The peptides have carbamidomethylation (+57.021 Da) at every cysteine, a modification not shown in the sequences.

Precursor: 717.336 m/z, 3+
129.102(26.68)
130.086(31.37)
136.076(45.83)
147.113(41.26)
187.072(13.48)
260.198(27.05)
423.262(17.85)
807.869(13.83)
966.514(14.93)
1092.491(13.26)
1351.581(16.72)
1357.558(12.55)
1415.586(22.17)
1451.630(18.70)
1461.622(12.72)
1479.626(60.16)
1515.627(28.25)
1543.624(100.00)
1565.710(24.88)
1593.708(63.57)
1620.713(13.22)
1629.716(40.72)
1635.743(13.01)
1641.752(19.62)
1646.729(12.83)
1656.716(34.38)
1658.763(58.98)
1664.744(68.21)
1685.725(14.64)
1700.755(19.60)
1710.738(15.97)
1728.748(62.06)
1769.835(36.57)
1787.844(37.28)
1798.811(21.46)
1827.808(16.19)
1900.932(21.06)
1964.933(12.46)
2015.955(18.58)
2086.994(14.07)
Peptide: ADLEM[Oxidation]QIESLTEELAYLK with a potassium ion in place of a proton (+37.956 Da); the site is not settled
Est. probability: 40%
Runners-up: none of these [60%]
Fragment matches: 147.113 y1 +K | 260.198 y2 +L | 423.262 y3 +Y | 966.514 y8 | 187.072 b2 +AD | 1543.624 b13 | 1656.716 b14 +L | 129.102 y1-H2O | 130.086 y1-NH3 | 1479.626 b13-CH4SO | 1710.738 b15-NH3 | 1515.627 a13 | 136.076 immonium Y

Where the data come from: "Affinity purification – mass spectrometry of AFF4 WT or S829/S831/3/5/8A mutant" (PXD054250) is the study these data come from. The biological material was derived from Homo sapiens. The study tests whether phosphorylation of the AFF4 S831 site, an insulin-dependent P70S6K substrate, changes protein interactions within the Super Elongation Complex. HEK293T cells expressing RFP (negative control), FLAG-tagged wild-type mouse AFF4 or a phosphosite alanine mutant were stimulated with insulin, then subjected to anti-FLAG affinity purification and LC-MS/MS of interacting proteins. Sample details: strain: HEK293T; material: cells; treatment: insulin; dose: 100 nM; time: 30 min; extract: anti-FLAG immunoprecipitation. Cleaved with trypsin. Instrument = Orbitrap Fusion Lumos. Charge deconvolution was applied to those fragments whose charge was readable.